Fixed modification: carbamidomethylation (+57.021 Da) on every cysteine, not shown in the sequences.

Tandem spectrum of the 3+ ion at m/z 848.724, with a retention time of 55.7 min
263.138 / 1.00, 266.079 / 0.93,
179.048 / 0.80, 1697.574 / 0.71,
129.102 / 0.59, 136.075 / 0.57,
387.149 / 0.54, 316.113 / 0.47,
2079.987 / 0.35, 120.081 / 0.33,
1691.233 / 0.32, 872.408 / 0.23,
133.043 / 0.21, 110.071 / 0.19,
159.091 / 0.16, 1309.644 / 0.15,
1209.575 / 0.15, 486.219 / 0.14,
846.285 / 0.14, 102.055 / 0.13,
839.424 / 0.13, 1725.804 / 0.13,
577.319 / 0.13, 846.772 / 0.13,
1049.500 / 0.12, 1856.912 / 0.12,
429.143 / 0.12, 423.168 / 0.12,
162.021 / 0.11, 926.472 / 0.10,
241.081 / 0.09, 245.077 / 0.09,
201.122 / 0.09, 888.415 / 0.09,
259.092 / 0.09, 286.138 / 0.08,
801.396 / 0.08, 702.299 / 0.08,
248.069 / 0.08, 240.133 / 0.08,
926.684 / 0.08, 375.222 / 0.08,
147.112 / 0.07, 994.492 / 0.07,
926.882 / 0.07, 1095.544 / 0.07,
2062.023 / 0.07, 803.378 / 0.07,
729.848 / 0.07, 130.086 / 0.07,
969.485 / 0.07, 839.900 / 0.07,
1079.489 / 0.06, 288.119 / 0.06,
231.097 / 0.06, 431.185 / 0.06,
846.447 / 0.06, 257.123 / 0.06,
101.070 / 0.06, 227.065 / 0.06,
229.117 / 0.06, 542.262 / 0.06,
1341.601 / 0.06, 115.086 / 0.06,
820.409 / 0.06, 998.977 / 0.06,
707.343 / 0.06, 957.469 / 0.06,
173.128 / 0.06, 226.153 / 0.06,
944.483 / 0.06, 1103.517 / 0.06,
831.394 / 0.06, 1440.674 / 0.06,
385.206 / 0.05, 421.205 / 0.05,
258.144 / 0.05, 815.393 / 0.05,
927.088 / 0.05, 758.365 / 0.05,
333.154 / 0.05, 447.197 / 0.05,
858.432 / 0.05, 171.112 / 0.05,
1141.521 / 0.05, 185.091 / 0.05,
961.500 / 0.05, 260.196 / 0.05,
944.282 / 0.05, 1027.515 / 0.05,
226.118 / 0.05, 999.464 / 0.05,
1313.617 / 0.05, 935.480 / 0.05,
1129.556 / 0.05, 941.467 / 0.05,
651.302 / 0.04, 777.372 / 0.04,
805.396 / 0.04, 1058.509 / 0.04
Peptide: EEEDKKEDVGTVVGIDLGTTYSC
Match confidence: probable, 90%
Monoisotopic mass: 2543.1585 Da; Intensity explained: 32%; Bond coverage: 9 of 22; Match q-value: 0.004; Source protein: Endoplasmic reticulum chaperone BiP (Hspa5, P20029); Taxon: Mus musculus; Measured neutral mass: 2543.150 Da; Stretches of unproven order: E3-V13, I15-D16
Identified fragments: a1+ at 102.055; immonium C(cam) at 133.043; immonium Y at 136.075; y1+ at 179.048; a2+ at 231.097; internal-VGT-H2O at 240.133; b2-H2O+ at 241.081; y2-H2O+ at 248.069; internal-VGT at 258.144; b2+ at 259.092; y2+ at 266.079; internal-GID at 286.138; internal-VGID at 385.206; y3+ at 429.143; b13++ at 729.848; b14++ at 758.365; b16++ at 872.408; b18++ at 957.469; b19-H2O++ at 998.977; b20-H2O++ at 1049.500; b20++ at 1058.509; b12-H2O+ at 1341.601; b13-H2O+ at 1440.674; b16-H2O+ at 1725.804; b17+ at 1856.912

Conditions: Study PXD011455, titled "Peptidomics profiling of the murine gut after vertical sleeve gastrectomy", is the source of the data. Taxon: Mus musculus. Tissue homogenised in 6M guanidine HCl, proteins precipitated with 80% acetonitrile, HLB micro-elution SPE, reduction and alkylation; nano and normal flow LC-MS/MS on Ultimate 3000 with Q Exactive Plus, data-dependent acquisition, intact peptide search. Sample conditions: extract: 80% acetonitrile supernatant, HLB solid phase extraction, reduced and alkylated peptides. Which protease was used? None; the peptides were measured undigested.